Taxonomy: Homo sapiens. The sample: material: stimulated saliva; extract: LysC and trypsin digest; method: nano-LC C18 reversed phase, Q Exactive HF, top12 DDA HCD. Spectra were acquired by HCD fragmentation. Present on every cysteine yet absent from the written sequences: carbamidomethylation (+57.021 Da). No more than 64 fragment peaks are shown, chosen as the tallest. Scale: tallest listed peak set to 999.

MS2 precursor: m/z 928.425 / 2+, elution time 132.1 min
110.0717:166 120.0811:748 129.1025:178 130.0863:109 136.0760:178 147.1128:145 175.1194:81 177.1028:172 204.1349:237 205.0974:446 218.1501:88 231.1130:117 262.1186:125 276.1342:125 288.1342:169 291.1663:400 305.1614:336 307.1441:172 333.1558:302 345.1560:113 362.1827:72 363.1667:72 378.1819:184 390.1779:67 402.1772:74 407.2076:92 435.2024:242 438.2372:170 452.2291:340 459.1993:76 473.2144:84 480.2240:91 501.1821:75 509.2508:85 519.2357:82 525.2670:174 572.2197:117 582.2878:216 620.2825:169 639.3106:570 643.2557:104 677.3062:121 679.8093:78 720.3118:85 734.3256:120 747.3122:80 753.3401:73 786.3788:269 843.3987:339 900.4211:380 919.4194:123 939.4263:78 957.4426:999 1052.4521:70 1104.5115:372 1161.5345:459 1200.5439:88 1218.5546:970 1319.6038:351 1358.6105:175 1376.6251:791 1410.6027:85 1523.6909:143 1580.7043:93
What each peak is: 957.4426 y11+, 1218.5546 y14+, 1376.6251 y16+, 120.0811 imm(F), 639.3106 y7+, 1161.5345 y13+, 205.0974 b2+, 291.1663 y3+, 900.4211 y10+, 1104.5115 y12+, 1319.6038 y15+, 452.2291 a5+, 843.3987 y9+, 305.1614 a4+, 333.1558 b4+, 786.3788 y8+, 204.1349 y2+, 582.2878 y6+, 129.1025 y1-H2O+, 1358.6105 y16-H2O+, 525.2670 y5+, 177.1028 a2+, 438.2372 y4+, 620.2825 b7-H2O+, 147.1128 y1+, 1523.6909 y17+, 262.1186 GFG internal, 276.1342 b3+, 919.4194 precursor-H2O++, 677.3062 b8-H2O+, 734.3256 b9-H2O+, 130.0863 y1-NH3+, 1580.7043 y18+, 480.2240 b5+, 1200.5439 y14-H2O+, 519.2357 b6-H2O+, 939.4263 y11-H2O+, 679.8093 y16-H2O++, 753.3401 y17-H2O++, 363.1667 GFGT internal, 1052.4521 b13-H2O+
Best hit: FGAGFGTGGFGGGFGGSFSGK (prob. 99%)
Elemental formula: C86H114N22O25; Intensity explained: 81%; Measured neutral mass: 1854.835 Da